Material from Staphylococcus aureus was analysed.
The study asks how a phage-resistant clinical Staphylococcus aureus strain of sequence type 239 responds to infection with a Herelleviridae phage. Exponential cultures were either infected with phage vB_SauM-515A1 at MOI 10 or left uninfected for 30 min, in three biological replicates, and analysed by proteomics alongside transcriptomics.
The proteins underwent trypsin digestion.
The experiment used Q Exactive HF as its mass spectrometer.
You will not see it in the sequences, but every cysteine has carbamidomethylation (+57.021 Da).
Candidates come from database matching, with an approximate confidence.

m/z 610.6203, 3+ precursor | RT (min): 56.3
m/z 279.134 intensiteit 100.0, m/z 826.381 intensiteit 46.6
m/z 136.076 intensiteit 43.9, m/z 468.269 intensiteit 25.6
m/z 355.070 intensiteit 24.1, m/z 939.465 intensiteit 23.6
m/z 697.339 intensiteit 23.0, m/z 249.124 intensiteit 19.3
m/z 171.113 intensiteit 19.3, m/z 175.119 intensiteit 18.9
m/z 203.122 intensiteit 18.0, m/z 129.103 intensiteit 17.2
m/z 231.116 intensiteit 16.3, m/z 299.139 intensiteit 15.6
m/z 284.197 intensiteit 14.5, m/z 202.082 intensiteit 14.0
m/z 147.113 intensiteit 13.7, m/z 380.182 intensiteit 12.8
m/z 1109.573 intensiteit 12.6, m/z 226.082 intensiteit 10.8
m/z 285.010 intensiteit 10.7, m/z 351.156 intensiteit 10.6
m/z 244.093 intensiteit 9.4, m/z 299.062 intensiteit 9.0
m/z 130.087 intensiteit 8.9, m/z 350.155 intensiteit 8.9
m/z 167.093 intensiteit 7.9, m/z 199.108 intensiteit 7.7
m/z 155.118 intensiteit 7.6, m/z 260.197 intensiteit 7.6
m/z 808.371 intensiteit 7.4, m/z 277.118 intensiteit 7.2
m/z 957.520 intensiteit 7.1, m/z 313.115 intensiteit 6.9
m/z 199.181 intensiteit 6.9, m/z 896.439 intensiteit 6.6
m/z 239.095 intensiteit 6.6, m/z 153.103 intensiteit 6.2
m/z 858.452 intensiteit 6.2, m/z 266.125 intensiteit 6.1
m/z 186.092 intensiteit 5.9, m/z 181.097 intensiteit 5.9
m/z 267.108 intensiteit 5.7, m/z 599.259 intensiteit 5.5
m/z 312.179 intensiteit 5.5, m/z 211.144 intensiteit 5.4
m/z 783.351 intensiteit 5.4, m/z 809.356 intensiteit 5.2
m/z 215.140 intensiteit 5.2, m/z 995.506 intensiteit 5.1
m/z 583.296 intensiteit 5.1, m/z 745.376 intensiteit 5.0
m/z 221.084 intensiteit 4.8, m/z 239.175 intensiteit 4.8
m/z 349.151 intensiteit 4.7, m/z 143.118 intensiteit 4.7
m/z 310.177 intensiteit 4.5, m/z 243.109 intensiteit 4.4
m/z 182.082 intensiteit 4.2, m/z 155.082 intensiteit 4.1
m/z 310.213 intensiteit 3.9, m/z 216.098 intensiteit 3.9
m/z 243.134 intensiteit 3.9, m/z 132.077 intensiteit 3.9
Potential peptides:
1) FENESVEHFANHEIK, 45%
2) FENESVEHFANHELK, 45%
The I/L forms fit the peaks equally well.
Fragment ions (best match):
* 129.103 = y1-H2O
* 130.087 = y1-NH3
* 147.113 = y1
* 249.124 = a2
* 260.197 = y2
* 277.118 = b2
* 858.452 = y7
* 995.506 = y8